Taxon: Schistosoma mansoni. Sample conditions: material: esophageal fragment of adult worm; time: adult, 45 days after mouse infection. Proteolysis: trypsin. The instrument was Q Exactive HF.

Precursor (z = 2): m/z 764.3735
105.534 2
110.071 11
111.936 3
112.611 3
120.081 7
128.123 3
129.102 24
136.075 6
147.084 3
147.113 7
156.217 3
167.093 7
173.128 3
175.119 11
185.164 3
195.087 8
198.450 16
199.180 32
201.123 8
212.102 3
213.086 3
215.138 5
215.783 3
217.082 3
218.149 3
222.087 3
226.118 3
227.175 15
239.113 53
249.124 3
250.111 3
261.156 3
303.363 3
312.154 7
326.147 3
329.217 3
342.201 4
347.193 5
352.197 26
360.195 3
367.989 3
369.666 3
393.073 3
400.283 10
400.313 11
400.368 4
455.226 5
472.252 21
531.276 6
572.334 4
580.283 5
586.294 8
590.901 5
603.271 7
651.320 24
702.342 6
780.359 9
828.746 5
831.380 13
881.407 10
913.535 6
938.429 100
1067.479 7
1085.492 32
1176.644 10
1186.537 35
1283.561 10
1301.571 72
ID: ILDTFGTEAQYNR, 99%
Mods: none | Calculated monoisotopic mass: 1526.7365 Da | Matched intensity: 51% | Protein match: alpha-1,6-mannosyl-glycoprotein 6-beta-N-acetylglucosaminyltransferase (A0A3Q0KJT2) | Residues: 351-363 | Organism: Schistosoma mansoni | Precursor neutral mass: 1526.732 Da | Residues the ladder does not order: Q10-N12
Peak identities:
120.08,imm F
136.08,imm Y
175.12,y1
199.18,a2
217.08,int. DT
227.18,b2
249.12,int. TF
342.20,b3
580.28,y4
651.32,y5
780.36,y6
881.41,y7
938.43,y8
1067.48,y9-H2O
1085.49,y9
1186.54,y10
1283.56,y11-H2O
1301.57,y11